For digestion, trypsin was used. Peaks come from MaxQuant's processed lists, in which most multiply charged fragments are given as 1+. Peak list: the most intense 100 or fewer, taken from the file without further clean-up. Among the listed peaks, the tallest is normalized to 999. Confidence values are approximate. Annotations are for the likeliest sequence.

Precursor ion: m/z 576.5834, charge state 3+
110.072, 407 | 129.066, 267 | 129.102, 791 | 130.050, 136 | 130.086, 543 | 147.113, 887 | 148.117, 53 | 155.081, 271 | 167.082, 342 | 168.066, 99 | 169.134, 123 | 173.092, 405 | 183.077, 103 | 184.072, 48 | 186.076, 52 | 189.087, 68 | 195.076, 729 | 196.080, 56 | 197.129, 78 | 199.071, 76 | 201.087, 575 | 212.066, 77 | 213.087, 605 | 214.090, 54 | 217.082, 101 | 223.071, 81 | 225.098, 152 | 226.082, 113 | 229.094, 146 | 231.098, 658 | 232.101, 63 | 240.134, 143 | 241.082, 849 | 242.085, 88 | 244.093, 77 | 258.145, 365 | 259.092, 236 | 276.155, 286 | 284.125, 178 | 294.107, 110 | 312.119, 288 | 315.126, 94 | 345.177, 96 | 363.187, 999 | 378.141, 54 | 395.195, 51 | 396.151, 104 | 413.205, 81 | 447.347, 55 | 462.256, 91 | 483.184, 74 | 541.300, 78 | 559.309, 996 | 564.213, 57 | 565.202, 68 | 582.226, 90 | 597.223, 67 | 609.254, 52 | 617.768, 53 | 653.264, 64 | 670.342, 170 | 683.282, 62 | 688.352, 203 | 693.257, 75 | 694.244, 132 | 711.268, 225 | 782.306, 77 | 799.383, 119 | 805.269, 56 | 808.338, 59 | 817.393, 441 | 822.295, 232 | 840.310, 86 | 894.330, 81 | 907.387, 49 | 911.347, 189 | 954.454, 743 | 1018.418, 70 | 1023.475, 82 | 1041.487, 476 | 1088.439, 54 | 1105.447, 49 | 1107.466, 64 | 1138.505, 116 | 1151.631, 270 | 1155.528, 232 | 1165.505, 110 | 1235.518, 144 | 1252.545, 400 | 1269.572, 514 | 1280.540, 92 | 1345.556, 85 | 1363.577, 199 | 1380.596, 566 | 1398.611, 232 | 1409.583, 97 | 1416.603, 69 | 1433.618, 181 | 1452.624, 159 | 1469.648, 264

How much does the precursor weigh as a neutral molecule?
1726.728 Da, calculated as (m/z − 1.00728) × 3.

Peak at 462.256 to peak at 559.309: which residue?
The separation is 97.053, consistent with proline (P) at residue mass 97.053.

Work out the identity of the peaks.
147.113 y1 +K | 276.155 y2 +E | 363.187 y3 +S | 462.256 y4 +V | 559.309 y5 +P | 688.352 y6 +E | 817.393 y7 +E | 954.454 y8 +H | 1041.487 y9 +S | 1155.528 y10 +N | 1269.572 y11 +N | 1398.611 y12 +E | 1469.648 y13 +A | 259.092 b2 +EE | 911.347 b8 | 683.282 b12^2+ | 129.102 y1-18 | 130.086 y1-17 | 258.145 y2-18 | 345.177 y3-18 | 173.092 y3-18^2+ | 541.300 y5-18 | 670.342 y6-18 | 799.383 y7-18 | 1023.475 y9-18 | 1138.505 y10-17 | 1252.545 y11-17 | 1380.596 y12-18 | 1452.624 y13-17 | 241.082 b2-18 | 312.119 b3-18 | 894.330 b8-17 | 782.306 b14-18^2+ | 231.098 a2 | 169.134 internal PV-28 | 183.077 internal EA-18 | 189.087 internal SE-28 | 197.129 internal PV | 199.071 internal SE-18 | 201.087 internal EA | 217.082 internal SE | 225.098 internal SH | 226.082 internal EN-18 | 229.094 internal NN | 244.093 internal EN | 378.141 internal HEE-18 | 396.151 internal HEE | 413.205 internal EPVS | 483.184 internal SHEE | 110.072 immonium H | 148.117 y1 13C | 232.101 a2 13C | 242.085 b2-18 13C

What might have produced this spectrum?
#1 EEAENNSHEEPVSEK: 99%

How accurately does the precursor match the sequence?
The m/z calculates to 576.5833, so the error is +0.1 ppm.

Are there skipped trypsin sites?
Zero missed sites.

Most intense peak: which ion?
m/z 363.187 is assigned as y3, that is, the last 3 residues (SEK), charge 1+.

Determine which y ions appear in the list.
y1, y2, y3, y4, y5, y6, y7, y8, y9, y10, y11, y12 and y13.